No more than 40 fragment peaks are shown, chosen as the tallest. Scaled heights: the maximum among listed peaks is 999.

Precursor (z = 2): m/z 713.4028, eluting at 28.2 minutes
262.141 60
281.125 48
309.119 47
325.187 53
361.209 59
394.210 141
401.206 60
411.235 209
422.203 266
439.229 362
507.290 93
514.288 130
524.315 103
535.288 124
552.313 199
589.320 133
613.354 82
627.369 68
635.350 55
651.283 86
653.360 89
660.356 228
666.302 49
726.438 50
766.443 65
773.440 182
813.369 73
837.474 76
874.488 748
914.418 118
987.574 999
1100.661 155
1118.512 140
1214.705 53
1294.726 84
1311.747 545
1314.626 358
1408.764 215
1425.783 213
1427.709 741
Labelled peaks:
m/z 262.141: y2
m/z 309.119: b4-17
m/z 325.187: PNI internal
m/z 361.209: y3
m/z 401.206: TLAD internal
m/z 411.235: a5
m/z 422.203: b5-17
m/z 439.229: b5
m/z 524.315: a6
m/z 535.288: b6-17
m/z 552.313: b6
m/z 589.320: y5
m/z 635.350: b7-18
m/z 653.360: b7
m/z 660.356: y6
m/z 766.443: b8
m/z 773.440: y7
m/z 837.474: b9
m/z 874.488: y8
m/z 987.574: y9
m/z 1100.661: y10
m/z 1214.705: y11
m/z 1294.726: y12-17
m/z 1311.747: y12
Proposed peptides: {"GGPNIITLADIVKD": "very strong, 99%"}
Modified residues: none | Formula: C63H108N16O21 | Monoisotopic mass: 1424.7875 Da | Intensity explained: 66% | From protein: Casein kinase II subunit alpha (Csnk2a1, Q60737) | Protein positions: 90-103 | Species: Mus musculus | Measured neutral mass: 1424.791 Da | Residues whose order the peaks leave open: D10-I11, K13-D14

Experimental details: Organism of origin: Mus musculus. Experimental condition: extract: BONCAT-labelled protein enrichment (DBCO beads). The digesting enzyme was trypsin. Acquisition was done on timsTOF Pro.